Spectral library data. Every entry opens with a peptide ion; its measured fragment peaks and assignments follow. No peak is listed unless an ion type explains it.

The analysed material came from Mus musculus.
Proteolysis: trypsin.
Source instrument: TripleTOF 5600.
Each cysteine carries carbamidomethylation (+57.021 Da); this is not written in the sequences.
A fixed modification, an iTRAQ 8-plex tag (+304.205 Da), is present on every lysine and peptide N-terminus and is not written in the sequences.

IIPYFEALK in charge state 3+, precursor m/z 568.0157
    136.075[88] <immonium Y>
    249.124[84] <internal FE-CO>
    277.118[110] <internal FE>
    305.210[228] <tag ion>
    390.299[120] <a1>
    418.293[999] <b1>
    451.317[616] <y1>
    531.377[852] <b2>
    564.409[89] <y2>
    635.439[117] <y3>
    764.496[54] <y4>
    791.490[230] <b4>
    938.562[90] <b5>
    1067.602[69] <b6>
Confidence: near certain

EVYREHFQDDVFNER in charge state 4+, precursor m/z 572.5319
    110.071[771] <immonium H>
    136.076[233] <immonium Y>
    175.120[456] <y1>
    305.209[169] <tag ion>
    401.181[155] <y3-NH3>
    418.205[377] <y3>
    434.255[435] <b1>
    533.331[197] <b2>
    548.239[124] <y4-NH3>
    565.273[999] <y4>
    664.339[477] <y5>
    779.373[254] <y6>
    852.485[158] <b4>
    894.390[251] <y7>
    981.528[203] <b5>
    1022.448[121] <y8>
    1090.598[468] <a6>
    1118.581[515] <b6>
    1623.744[148] <b10>
Confidence: near certain

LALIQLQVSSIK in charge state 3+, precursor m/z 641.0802
    418.302[430] <b1>
    451.318[560] <y1>
    489.332[550] <b2>
    564.408[133] <y2>
    574.419[161] <a3>
    602.418[999] <b3>
    651.425[204] <y3>
    715.503[129] <b4>
    738.474[172] <y4>
    815.560[90] <a5>
    843.553[300] <b5>
Confidence: near certain

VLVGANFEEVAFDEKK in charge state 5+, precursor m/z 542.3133
    129.065[65] <internal GA>
    305.210[264] <tag ion>
    376.286[84] <a1>
    404.277[999] <b1>
    451.308[160] <y1>
    517.361[477] <b2>
    616.424[105] <b3>
    673.386[72] <y6++>
    673.445[119] <b4>
    744.492[112] <b5>
    858.527[144] <b6>
    1005.591[64] <b7>
    1274.742[96] <y5>
Confidence: near certain